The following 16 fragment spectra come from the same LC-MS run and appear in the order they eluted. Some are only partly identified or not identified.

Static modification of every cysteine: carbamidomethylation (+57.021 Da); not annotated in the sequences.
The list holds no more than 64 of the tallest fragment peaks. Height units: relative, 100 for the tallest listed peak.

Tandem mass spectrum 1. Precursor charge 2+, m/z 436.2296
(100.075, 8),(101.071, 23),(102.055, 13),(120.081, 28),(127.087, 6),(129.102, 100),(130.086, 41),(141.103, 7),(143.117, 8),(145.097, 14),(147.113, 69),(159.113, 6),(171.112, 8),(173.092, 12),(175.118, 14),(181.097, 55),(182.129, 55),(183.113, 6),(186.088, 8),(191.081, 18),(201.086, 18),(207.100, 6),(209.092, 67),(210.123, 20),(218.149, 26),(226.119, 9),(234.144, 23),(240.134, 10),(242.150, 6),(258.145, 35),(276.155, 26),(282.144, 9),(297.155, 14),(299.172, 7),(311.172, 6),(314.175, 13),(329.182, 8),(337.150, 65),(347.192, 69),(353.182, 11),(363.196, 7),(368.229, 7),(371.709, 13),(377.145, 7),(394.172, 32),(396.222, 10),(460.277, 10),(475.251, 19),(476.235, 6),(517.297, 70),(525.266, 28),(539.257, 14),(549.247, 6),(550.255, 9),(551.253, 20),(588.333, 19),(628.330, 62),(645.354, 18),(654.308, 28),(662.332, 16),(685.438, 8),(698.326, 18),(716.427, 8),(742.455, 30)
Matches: {"EPQGLAEK": "high, 99%"}
PTMs: none
Molecular formula: C37H62N10O14
Explained peaks: 129.10: y(1)-H2O+ | 517.30: y(5)+ | 147.11: y(1)+ | 347.19: y(3)+ | 209.09: b(2)-H2O+ | 337.15: b(3)-H2O+ | 628.33: y(6)-NH3+ | 130.09: y(1)-NH3+ | 258.15: y(2)-H2O+ | 394.17: b(4)-H2O+ | 525.27: b(5)+ | 276.16: y(2)+ | 101.07: Imm-Q | 645.35: y(6)+ | 201.09: AE internal | 371.71: y(7)++ | 102.06: a(1)+ | 314.18: y(6)-H2O++ | 173.09: AE-CO internal | 460.28: y(4)+ | 396.22: PQGL internal | 226.12: PQ internal | 186.09: QG internal | 329.18: y(3)-H2O+ | 143.12: GL-CO internal | 171.11: GL internal | 363.20: y(7)-NH3++ | 299.17: QGL internal | 242.15: GLA internal

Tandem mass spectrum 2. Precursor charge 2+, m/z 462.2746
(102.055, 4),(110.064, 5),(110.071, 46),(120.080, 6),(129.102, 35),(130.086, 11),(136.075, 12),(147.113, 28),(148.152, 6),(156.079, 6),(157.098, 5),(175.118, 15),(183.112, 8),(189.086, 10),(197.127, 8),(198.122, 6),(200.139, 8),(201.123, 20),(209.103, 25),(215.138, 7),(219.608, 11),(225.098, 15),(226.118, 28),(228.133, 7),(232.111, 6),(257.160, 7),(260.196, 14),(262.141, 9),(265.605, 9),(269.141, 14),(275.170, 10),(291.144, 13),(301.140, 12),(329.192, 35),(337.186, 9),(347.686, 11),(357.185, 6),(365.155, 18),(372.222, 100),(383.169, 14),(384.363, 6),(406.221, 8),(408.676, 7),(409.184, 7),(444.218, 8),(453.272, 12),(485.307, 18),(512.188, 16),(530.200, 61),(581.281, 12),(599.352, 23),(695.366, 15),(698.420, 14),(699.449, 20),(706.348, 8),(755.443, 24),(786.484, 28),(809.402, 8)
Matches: no reliable match

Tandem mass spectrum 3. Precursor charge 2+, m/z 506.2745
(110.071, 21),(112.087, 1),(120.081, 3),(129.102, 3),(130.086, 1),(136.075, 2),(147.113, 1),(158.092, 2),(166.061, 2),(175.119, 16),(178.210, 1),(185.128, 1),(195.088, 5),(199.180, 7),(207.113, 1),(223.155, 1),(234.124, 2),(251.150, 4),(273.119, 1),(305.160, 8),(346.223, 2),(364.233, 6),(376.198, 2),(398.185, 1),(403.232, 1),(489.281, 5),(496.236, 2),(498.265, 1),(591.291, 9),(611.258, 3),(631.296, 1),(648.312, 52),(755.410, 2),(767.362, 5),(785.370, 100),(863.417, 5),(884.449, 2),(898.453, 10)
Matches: {"ILHGGMIDR": "high, 99%"}
PTMs: none
Molecular formula: C43H74N14O12S
Explained peaks: 785.37: y(7)+ | 648.31: y(6)+ | 110.07: Imm-H | 175.12: y(1)+ | 898.45: y(8)+ | 591.29: y(5)+ | 305.16: b(6)++ | 199.18: a(2)+ | 364.23: b(3)+ | 195.09: HG internal | 767.36: y(7)-H2O+ | 251.15: LH internal | 158.09: y(1)-NH3+ | 346.22: b(3)-H2O+ | 273.12: y(2)-NH3+ | 223.16: LH-CO internal | 403.23: y(3)+ | 112.09: Imm-R-NH3

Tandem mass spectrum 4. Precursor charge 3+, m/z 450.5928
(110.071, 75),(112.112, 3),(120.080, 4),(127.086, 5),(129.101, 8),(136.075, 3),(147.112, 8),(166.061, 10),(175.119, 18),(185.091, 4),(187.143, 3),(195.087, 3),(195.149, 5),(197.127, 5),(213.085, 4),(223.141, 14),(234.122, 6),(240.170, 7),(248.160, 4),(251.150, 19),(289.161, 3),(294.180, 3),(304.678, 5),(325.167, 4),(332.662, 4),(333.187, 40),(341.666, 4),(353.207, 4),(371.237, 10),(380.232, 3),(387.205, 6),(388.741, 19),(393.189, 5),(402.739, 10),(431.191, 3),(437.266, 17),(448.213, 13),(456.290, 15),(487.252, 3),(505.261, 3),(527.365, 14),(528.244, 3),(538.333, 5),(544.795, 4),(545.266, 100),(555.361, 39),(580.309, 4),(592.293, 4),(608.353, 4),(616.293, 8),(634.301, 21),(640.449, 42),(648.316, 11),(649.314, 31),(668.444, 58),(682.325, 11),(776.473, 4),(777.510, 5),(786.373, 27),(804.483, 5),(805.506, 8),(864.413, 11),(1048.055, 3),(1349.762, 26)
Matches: {"RSIVVIHPDTGR": "high, 99%"}
PTMs: none
Molecular formula: C58H100N20O17
Explained peaks: 545.27: y(5)+ | 110.07: Imm-H | 668.44: b(6)+ | 640.45: a(6)+ | 333.19: y(3)+ | 555.36: b(5)+ | 1349.76: precursor+ | 251.15: IH internal | 175.12: y(1)+ | 456.29: b(4)+ | 527.37: a(5)+ | 448.21: y(4)+ | 682.33: y(6)+ | 805.51: b(7)+ | 538.33: b(5)-NH3+ | 777.51: a(7)+ | 332.66: y(6)-H2O++ | 185.09: PD-CO internal | 213.09: PD internal | 341.67: y(6)++ | 528.24: y(5)-NH3+ | 431.19: y(4)-NH3+

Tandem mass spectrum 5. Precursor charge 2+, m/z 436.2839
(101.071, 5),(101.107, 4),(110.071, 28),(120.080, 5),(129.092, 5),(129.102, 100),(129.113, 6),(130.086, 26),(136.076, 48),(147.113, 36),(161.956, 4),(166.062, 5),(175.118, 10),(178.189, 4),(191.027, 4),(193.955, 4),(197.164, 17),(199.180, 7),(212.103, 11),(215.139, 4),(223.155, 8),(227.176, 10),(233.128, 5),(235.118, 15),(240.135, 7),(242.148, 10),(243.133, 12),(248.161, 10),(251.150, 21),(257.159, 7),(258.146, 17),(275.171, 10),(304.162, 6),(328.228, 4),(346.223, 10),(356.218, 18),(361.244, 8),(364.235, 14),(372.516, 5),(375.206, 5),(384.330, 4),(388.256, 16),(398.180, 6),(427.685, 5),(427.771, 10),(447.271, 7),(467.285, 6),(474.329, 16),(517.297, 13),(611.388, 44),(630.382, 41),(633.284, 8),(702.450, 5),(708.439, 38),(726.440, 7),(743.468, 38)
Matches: {"KLLELQK": "high, 98%"}
PTMs: none
Molecular formula: C40H74N10O11
Explained peaks: 129.10: y(1)-H2O+ | 630.38: y(5)+ | 743.47: y(6)+ | 708.44: b(6)-NH3+ | 147.11: y(1)+ | 130.09: y(1)-NH3+ | 356.22: LLE internal | 258.15: y(2)-NH3+ | 388.26: y(3)+ | 517.30: y(4)+ | 275.17: y(2)+ | 427.77: precursor-NH3++ | 726.44: y(6)-NH3+ | 257.16: y(2)-H2O+ | 467.29: b(4)-NH3+ | 101.07: Imm-Q | 101.11: a(1)+
Looks chimeric with: YPHLITK/2 at m/z 436.26, with 248.16: y(2)+ | 361.24: y(3)+ | 398.18: b(3)+ | 474.33: y(4)+ | 611.39: y(5)+

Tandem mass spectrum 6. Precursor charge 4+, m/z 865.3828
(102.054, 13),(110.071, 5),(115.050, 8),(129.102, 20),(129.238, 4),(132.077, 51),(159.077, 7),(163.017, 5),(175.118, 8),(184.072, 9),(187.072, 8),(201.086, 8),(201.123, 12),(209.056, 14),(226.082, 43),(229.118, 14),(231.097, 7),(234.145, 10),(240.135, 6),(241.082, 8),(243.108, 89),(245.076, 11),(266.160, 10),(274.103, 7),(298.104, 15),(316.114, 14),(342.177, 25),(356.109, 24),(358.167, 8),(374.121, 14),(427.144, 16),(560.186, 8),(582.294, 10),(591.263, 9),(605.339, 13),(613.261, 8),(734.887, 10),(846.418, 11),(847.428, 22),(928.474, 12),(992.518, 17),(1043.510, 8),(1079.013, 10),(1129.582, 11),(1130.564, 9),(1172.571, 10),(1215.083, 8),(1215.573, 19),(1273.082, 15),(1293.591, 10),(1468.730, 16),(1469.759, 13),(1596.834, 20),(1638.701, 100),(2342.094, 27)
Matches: {"NQVEEDAEDSGEADDEEKPEIHKPGQNSFSK": "fairly high, 90%"}
PTMs: none
Molecular formula: C142H216N40O61
Explained peaks: 243.11: b(2)+ | 226.08: b(2)-NH3+ | 2342.09: y(21)+ | 342.18: b(3)+ | 356.11: EED-H2O internal | 1596.83: y(14)+ | 129.10: y(1)-H2O+ | 992.52: y(9)+ | 1468.73: y(13)+ | 298.10: EDA-H2O internal | 374.12: EED internal | 316.11: EDA internal | 102.05: Imm-E | 605.34: PEIHK internal | 846.42: y(8)-H2O+ | 1129.58: y(10)+ | 582.29: y(5)+ | 234.15: y(2)+ | 734.89: y(13)++ | 1215.08: y(22)++ | 274.10: SGE internal | 110.07: Imm-H

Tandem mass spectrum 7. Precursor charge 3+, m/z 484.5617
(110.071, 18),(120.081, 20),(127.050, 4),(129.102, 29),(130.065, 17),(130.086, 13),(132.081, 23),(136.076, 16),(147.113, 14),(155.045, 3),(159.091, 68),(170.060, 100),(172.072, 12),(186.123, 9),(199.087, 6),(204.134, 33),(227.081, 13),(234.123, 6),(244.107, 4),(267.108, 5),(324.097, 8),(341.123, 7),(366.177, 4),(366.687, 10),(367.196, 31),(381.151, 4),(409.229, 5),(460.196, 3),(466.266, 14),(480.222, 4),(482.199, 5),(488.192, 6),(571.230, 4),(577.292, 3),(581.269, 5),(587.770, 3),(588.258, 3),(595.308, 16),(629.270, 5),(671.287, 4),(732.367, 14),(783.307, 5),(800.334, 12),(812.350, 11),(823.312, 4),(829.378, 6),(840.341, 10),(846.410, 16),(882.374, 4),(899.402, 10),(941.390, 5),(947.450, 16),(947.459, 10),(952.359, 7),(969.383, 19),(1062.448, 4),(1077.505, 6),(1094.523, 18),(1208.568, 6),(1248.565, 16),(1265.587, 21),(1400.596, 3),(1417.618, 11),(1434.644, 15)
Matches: unknown

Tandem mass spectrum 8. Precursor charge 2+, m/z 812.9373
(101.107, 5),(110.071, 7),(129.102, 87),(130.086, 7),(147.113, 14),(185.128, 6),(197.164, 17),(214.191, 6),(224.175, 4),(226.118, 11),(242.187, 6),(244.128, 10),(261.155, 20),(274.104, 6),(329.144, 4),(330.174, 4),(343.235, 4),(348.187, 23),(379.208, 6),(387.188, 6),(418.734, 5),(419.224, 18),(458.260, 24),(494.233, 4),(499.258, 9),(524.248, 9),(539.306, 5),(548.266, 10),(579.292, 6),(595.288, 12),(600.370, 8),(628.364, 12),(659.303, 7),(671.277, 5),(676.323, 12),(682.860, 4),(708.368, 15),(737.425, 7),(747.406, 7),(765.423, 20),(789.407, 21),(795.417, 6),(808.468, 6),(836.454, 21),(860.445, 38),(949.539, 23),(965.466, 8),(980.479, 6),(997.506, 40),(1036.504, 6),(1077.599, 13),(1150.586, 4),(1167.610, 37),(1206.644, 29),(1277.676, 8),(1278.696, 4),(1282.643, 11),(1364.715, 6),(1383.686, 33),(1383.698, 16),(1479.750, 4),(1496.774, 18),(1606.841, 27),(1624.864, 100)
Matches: {"KITDGLHALQEASNK": "high, 99%"}
PTMs: none
Molecular formula: C69H117N21O24
Explained peaks: 1624.86: precursor+ | 129.10: y(1)-H2O+ | 997.51: y(9)+ | 860.45: y(8)+ | 1167.61: y(11)+ | 1383.69: y(13)+ | 1206.64: b(11)+ | 458.26: b(4)+ | 348.19: y(3)+ | 949.54: b(9)+ | 836.45: b(8)+ | 789.41: y(7)+ | 765.42: b(7)+ | 261.16: y(2)+ | 419.22: y(4)+ | 1496.77: y(14)+ | 147.11: y(1)+ | 1077.60: b(10)+ | 628.36: b(6)+ | 676.32: y(6)+ | 1282.64: y(12)+ | 548.27: y(5)+ | 244.13: y(2)-NH3+ | 499.26: y(9)++ | 600.37: a(6)+ | 1277.68: b(12)+ | 130.09: y(1)-NH3+ | 110.07: Imm-H | 737.43: a(7)+ | 747.41: b(7)-H2O+ | 659.30: y(6)-NH3+ | 274.10: TDG internal | 379.21: GLHA internal | 1364.72: b(13)+ | 242.19: b(2)+ | 185.13: AL internal | 214.19: a(2)+ | 980.48: y(9)-NH3+ | 387.19: ITDG internal | 808.47: a(8)+ | 101.11: a(1)+ | 539.31: b(10)++ | 418.73: b(8)++ | 343.24: b(3)+ | 682.86: b(13)++ | 1150.59: y(11)-NH3+ | 1479.75: y(14)-NH3+ | 329.14: QEA internal | 224.18: b(2)-H2O+ | 330.17: y(3)-H2O+

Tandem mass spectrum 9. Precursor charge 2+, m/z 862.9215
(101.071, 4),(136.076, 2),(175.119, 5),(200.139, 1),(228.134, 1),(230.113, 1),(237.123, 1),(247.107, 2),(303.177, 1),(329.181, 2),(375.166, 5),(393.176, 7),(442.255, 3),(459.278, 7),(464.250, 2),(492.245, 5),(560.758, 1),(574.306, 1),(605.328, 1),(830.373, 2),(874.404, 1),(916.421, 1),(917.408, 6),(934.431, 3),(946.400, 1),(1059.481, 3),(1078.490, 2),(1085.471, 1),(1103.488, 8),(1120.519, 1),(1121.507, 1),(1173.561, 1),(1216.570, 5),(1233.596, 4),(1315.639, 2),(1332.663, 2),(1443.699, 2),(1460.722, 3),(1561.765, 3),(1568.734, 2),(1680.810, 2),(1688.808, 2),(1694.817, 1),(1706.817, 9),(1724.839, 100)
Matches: {"YTQVLWSGSEDQRR": "high, 99%"}
PTMs: none
Molecular formula: C74H113N23O25
Explained peaks: 1724.84: precursor+ | 1103.49: y(9)-NH3+ | 459.28: y(3)+ | 393.18: b(3)+ | 917.41: y(8)-NH3+ | 375.17: b(3)-H2O+ | 1216.57: y(10)-NH3+ | 492.25: b(4)+ | 175.12: y(1)+ | 1233.60: y(10)+ | 101.07: Imm-Q | 934.43: y(8)+ | 442.26: y(3)-NH3+ | 1460.72: y(12)+ | 1561.77: y(13)+ | 830.37: y(7)-NH3+ | 136.08: Imm-Y | 1332.66: y(11)+ | 329.18: TQV internal | 247.11: b(2)-H2O+ | 1443.70: y(12)-NH3+ | 464.25: a(4)+ | 1315.64: y(11)-NH3+ | 605.33: b(5)+ | 916.42: y(8)-H2O+ | 237.12: a(2)+ | 574.31: y(4)+ | 1120.52: y(9)+ | 560.76: y(9)++

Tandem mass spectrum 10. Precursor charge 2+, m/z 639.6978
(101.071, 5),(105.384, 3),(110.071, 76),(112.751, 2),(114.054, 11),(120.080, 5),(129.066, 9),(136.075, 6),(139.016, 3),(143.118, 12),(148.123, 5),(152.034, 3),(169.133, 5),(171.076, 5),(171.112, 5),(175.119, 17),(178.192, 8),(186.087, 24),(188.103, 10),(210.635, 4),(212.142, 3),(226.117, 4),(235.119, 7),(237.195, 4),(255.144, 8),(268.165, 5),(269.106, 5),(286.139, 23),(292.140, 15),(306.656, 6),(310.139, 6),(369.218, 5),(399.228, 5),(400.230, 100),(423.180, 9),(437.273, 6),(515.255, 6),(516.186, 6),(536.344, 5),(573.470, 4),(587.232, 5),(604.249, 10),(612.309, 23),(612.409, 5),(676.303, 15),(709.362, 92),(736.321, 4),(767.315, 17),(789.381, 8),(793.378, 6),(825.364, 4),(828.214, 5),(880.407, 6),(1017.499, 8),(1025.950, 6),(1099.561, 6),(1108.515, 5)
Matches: no confident match

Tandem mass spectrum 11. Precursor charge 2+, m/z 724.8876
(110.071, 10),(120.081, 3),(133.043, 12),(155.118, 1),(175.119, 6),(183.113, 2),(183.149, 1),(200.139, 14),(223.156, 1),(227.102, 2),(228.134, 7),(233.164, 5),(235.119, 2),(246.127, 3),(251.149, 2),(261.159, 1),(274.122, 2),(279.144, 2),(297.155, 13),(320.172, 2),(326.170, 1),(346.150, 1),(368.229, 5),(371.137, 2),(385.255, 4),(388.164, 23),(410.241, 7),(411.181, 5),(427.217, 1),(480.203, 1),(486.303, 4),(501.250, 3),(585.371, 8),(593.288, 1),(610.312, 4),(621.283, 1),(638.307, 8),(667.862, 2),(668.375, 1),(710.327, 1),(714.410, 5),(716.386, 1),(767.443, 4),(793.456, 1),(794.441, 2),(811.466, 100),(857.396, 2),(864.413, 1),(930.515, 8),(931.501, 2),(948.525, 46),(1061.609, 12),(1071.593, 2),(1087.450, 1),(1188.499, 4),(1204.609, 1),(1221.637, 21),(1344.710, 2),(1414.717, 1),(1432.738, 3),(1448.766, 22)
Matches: {"NLCIHPEVTPLR": "high, 99%"}
PTMs: only the fixed ones
Molecular formula: C63H105N19O18S
Explained peaks: 811.47: y(7)+ | 948.53: y(8)+ | 388.16: b(3)+ | 1448.77: precursor+ | 1221.64: y(10)+ | 200.14: a(2)+ | 1061.61: y(9)+ | 133.04: Imm-C(cam) | 110.07: Imm-H | 638.31: b(5)+ | 585.37: y(5)+ | 930.52: y(8)-H2O+ | 228.13: b(2)+ | 175.12: y(1)+ | 368.23: y(3)-NH3+ | 411.18: CIH internal | 714.41: y(6)+ | 385.26: y(3)+ | 610.31: a(5)+ | 486.30: y(4)+ | 501.25: b(4)+ | 246.13: LC-CO internal | 371.14: b(3)-NH3+ | 274.12: LC internal | 794.44: y(7)-NH3+ | 931.50: y(8)-NH3+ | 251.15: IH internal | 235.12: HP internal | 227.10: PE internal | 667.86: y(11)++ | 621.28: b(5)-NH3+ | 223.16: IH-CO internal | 427.22: PEVT internal | 1204.61: y(10)-NH3+ | 793.46: y(7)-H2O+ | 326.17: PEV internal

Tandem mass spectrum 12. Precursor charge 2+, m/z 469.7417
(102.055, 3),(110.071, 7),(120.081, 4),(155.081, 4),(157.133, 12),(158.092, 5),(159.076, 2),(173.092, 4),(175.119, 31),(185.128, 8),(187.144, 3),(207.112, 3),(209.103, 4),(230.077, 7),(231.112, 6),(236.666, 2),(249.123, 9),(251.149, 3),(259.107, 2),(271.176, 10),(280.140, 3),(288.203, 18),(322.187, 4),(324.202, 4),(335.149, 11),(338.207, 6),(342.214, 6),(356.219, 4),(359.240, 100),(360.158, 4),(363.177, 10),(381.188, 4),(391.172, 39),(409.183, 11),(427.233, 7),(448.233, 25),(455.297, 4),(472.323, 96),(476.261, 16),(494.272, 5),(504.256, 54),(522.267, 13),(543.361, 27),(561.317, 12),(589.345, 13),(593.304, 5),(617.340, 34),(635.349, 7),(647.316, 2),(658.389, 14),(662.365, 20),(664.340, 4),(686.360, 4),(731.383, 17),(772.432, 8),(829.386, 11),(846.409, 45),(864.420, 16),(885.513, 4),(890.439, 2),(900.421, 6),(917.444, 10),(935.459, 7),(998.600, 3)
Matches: {"EFTLLCR": "fairly high, 90%"}
PTMs: only the fixed ones
Molecular formula: C41H67N11O12S
Explained peaks: 175.12: y(1)+ | 448.23: y(3)+ | 662.37: y(5)+ | 561.32: y(4)+ | 335.15: y(2)+ | 249.12: a(2)+ | 158.09: y(1)-NH3+ | 120.08: Imm-F | 360.16: b(3)-H2O+ | 102.06: a(1)+ | 259.11: b(2)-H2O+

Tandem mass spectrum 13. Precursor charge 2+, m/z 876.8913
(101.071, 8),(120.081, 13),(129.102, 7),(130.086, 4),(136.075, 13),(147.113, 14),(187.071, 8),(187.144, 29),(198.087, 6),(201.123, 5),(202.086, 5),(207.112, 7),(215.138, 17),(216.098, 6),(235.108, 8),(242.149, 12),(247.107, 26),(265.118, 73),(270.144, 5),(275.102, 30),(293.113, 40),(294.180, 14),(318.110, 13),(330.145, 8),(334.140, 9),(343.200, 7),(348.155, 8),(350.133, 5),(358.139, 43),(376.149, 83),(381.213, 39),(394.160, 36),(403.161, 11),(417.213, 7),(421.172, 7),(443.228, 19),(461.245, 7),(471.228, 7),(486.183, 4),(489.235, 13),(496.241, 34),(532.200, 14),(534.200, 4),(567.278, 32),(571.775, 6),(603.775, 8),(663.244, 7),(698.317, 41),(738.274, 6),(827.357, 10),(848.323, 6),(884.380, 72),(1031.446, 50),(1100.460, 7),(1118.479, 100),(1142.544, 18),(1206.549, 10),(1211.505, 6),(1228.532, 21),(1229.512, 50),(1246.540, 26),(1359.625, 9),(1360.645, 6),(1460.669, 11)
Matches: {"EYTLQSFGEMADSFK": "high, 99%"}
PTMs: none
Molecular formula: C78H113N17O27S
Explained peaks: 1118.48: y(10)+ | 376.15: b(3)-H2O+ | 265.12: a(2)+ | 884.38: y(8)+ | 1031.45: y(9)+ | 1229.51: y(11)-NH3+ | 698.32: y(6)+ | 293.11: b(2)+ | 381.21: y(3)+ | 394.16: b(3)+ | 496.24: y(4)+ | 567.28: y(5)+ | 275.10: b(2)-H2O+ | 187.14: TL-CO internal | 1246.54: y(11)+ | 1228.53: y(11)-H2O+ | 215.14: TL internal | 147.11: y(1)+ | 294.18: y(2)+ | 136.08: Imm-Y | 120.08: Imm-F | 489.24: b(4)-H2O+ | 318.11: GEM internal | 242.15: LQ internal | 1460.67: y(13)+ | 827.36: y(7)+ | 1359.63: y(12)+ | 334.14: FGE internal | 187.07: GE internal | 235.11: SF internal | 101.07: Imm-Q | 129.10: y(1)-H2O+ | 207.11: SF-CO internal | 1100.46: y(10)-H2O+ | 421.17: SFGE internal | 343.20: TLQ internal | 216.10: QS internal | 198.09: QS-H2O internal | 350.13: DSF internal | 130.09: y(1)-NH3+

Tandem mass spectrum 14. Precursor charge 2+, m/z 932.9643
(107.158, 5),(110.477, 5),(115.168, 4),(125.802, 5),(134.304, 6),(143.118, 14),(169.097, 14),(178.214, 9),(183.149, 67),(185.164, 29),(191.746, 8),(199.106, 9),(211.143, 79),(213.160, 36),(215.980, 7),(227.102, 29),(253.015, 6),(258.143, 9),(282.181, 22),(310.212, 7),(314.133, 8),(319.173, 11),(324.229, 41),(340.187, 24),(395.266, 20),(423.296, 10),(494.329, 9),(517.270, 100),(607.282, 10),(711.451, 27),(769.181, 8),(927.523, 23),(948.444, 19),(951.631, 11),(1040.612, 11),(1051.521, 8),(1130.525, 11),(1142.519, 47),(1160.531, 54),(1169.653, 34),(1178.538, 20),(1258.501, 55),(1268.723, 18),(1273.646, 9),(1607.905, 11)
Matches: not identified

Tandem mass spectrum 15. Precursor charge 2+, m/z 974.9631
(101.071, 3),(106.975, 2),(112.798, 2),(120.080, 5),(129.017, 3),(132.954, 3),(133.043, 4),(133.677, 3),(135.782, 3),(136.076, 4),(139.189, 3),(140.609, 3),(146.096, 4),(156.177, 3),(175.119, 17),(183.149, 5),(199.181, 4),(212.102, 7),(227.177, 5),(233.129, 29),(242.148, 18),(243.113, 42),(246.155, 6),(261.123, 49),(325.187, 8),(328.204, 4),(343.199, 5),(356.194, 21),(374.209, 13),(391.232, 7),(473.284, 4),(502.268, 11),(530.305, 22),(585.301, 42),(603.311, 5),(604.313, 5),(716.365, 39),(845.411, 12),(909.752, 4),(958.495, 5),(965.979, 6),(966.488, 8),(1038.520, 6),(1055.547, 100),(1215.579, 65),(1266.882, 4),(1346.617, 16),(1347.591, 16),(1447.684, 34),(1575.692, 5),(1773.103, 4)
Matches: not identified

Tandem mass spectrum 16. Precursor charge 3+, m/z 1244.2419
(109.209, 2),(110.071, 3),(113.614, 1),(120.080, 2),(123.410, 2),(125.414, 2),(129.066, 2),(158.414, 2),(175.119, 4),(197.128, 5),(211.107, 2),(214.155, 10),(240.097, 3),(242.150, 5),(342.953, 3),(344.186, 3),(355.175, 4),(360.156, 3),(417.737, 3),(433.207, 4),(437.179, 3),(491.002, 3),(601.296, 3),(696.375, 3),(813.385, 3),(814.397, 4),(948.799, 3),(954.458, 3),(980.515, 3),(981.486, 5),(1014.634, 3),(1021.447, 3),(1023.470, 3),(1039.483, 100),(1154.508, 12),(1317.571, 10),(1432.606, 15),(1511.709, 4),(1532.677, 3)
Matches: {"QIMIDIFHPSVFVNGDEQEVDYDPETTCYIR": "fairly high, 90%"}
PTMs: only the fixed ones
Molecular formula: C165H244N40O55S2
Explained peaks: 1039.48: y(8)+ | 1432.61: y(11)+ | 1154.51: y(9)+ | 1317.57: y(10)+ | 214.16: a(2)+ | 242.15: b(2)+ | 981.49: b(8)-NH3+ | 175.12: y(1)+ | 355.18: b(3)-H2O+ | 601.30: b(5)+ | 813.39: y(6)+ | 980.52: b(8)-H2O+ | 360.16: MID internal | 696.38: b(6)-H2O+ | 110.07: Imm-H | 120.08: Imm-F

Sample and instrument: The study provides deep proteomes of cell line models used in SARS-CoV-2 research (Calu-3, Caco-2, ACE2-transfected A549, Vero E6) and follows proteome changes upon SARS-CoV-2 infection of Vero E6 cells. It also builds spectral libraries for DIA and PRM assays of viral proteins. Conditions of this sample: material: cells. Digestion: trypsin. Instrument used: Orbitrap Fusion Lumos.